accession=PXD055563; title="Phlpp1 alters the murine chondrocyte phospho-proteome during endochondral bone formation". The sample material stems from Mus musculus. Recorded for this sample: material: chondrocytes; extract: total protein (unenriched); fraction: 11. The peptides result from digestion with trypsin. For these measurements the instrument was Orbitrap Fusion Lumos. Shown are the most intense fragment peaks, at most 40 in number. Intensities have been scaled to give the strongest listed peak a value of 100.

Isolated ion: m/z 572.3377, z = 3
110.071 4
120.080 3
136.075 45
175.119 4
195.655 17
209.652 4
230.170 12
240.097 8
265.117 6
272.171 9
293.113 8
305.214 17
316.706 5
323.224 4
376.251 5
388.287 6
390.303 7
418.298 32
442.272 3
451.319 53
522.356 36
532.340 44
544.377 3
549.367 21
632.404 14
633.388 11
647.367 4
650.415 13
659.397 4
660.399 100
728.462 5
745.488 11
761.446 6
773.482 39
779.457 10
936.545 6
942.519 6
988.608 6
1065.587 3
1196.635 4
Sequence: [TMTpro]-INQLYEQAK[TMTpro]
Confidence: 99%
Modifications: a TMTpro tag on the N-terminus and a TMTpro tag on K9
Formula: C65[13C]14H129N15[15N]4O22
Calculated monoisotopic mass: 1713.9911 Da
Organism: Mus musculus
Observed mass: 1713.991 Da
Residues the ladder does not order: none
What each peak is:
imm. Y	136.075
internal YE-CO	265.117
internal YE	293.113
tag ion	305.214
a1	390.303
b1	418.298
y1	451.319
y2	522.356
b2	532.340
a3	632.404
y3-NH3	633.388
y3	650.415
b3	660.399
a4	745.488
y4-H2O	761.446
b4	773.482
y4	779.457
b5	936.545
y5	942.519
b6	1065.587